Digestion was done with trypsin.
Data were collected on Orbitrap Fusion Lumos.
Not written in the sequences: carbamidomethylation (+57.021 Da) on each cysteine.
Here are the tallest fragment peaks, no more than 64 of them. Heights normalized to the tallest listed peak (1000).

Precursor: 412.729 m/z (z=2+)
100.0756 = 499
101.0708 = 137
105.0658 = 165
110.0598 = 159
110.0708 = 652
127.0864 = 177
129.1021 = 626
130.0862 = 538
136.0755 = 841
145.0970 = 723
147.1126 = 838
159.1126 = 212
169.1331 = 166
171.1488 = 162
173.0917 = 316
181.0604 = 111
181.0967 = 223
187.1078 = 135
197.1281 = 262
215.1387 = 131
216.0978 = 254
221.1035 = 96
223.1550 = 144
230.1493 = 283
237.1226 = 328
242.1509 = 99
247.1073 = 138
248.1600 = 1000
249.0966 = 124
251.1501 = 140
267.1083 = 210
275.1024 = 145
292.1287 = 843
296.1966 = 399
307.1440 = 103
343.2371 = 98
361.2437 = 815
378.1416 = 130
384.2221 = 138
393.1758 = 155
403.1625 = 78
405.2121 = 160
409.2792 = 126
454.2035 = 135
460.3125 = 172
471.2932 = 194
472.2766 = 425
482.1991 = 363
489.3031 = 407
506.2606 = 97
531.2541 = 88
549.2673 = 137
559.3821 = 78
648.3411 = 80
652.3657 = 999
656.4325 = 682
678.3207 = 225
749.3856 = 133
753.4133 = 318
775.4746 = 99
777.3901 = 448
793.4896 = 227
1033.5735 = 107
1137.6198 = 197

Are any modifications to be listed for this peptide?
No.

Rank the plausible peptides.
1. ATYQLTK, probability 99%

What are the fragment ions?
101.0708 Q immonium
129.1021 y1-H2O
130.0862 y1-NH3
136.0755 Y immonium
145.0970 a2
147.1126 y1
173.0917 b2
197.1281 int LT-H2O
215.1387 int LT
230.1493 y2-H2O
242.1509 int QL
248.1600 y2
292.1287 int YQ
343.2371 y3-H2O
361.2437 y3
393.1758 int TYQ
405.2121 int YQL
471.2932 y4-H2O
472.2766 y4-NH3
489.3031 y4
506.2606 int TYQL
652.3657 y5
753.4133 y6